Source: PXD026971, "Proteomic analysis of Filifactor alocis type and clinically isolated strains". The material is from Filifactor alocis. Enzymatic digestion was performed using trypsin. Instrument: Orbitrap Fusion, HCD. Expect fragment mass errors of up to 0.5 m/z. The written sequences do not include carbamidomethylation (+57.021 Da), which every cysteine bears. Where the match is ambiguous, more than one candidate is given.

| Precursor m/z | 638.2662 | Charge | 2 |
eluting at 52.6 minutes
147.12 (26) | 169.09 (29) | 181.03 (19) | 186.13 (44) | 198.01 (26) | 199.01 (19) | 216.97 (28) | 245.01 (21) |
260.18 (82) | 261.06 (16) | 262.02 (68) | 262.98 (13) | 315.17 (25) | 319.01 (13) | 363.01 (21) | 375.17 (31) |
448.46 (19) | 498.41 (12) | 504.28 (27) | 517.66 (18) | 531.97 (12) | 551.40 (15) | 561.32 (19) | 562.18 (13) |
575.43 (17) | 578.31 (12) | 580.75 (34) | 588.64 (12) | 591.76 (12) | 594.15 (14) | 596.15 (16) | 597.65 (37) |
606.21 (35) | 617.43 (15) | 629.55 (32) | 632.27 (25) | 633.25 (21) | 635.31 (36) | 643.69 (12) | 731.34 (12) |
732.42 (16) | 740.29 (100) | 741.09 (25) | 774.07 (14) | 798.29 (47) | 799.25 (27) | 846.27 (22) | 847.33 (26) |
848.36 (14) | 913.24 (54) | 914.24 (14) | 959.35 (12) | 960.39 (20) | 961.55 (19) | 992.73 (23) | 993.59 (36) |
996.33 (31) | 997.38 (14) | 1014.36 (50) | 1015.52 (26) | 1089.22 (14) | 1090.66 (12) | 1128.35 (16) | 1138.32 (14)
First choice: M[Oxidation]NTDYMEDLK (prob. 99%)
Mods: oxidation on M1; Formula: C52H82N12O21S2; Precursor mass error: +1.5 ppm; Share of listed intensity explained: 36%; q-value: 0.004; Protein: Transcriptional regulator, Fur family (HMPREF0389_00964, D6GQI9); Protein's organism: Filifactor alocis; Measured neutral mass: 1274.518 Da; Cleavage: one end was not made by the enzyme; Stretches of unproven order: none
Ions assigned:
y1: 147.12
y2: 260.18
y3: 375.17
y4: 504.28
y5: 635.31
y6: 798.29
y7: 913.24
y8: 1014.36
y9: 1128.35
b2: 262.02
b3: 363.01
b2-NH3: 245.01
precursor-H2O++: 629.55
y6 isotope: 799.25
y7 isotope: 914.24
y8 isotope: 1015.52